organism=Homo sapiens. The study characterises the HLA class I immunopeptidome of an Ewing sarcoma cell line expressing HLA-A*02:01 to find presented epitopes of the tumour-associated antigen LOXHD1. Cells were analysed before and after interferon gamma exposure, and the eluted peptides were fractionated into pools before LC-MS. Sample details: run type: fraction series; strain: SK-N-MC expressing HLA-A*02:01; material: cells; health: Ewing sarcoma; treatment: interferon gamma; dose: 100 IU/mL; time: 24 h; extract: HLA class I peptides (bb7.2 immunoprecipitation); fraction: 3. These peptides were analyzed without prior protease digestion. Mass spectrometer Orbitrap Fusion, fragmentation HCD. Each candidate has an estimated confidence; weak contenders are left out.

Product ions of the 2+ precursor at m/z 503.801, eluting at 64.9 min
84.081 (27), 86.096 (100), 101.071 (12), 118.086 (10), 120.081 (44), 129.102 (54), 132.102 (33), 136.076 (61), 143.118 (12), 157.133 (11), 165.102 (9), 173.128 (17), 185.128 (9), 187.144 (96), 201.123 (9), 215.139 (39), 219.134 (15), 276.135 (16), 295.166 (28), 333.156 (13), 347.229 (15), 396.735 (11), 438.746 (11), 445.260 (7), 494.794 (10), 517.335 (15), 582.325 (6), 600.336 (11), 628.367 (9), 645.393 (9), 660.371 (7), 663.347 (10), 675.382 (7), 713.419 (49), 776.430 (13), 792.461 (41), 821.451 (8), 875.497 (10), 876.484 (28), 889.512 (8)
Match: TLFQGIKTV
Posterior probability: 99%
Theoretical neutral mass: 1005.5859 Da
Intensity explained: 57%
Protein: Ubiquitin carboxyl-terminal hydrolase 33 (USP33, Q8TEY7)
Protein positions: 252-260
Protein's organism: Homo sapiens
Neutral mass: 1005.587 Da
Annotated peaks:
84.081 27 immonium K-NH3
86.096 100 immonium L/I
101.071 12 immonium Q
118.086 10 y(1)
120.081 44 immonium F
129.102 54 n/a
132.102 33 n/a
136.076 61 n/a
143.118 12 n/a
157.133 11 n/a
165.102 9 n/a
173.128 17 n/a
185.128 9 n/a
187.144 96 a(2)
201.123 9 y(2)-H2O
215.139 39 b(2)
219.134 15 y(2)
276.135 16 internal-FQ
295.166 28 n/a
333.156 13 internal-FQG
347.229 15 y(3)
396.735 11 y(7)^2
438.746 11 n/a
445.260 7 b(8)^2
494.794 10 prec-H2O^2
517.335 15 y(5)
582.325 6 n/a
600.336 11 n/a
628.367 9 y(6)-NH3
645.393 9 y(6)
660.371 7 b(6)
663.347 10 n/a
675.382 7 n/a
713.419 49 n/a
776.430 13 n/a
792.461 41 y(7)
821.451 8 n/a
875.497 10 n/a
876.484 28 n/a
889.512 8 b(8)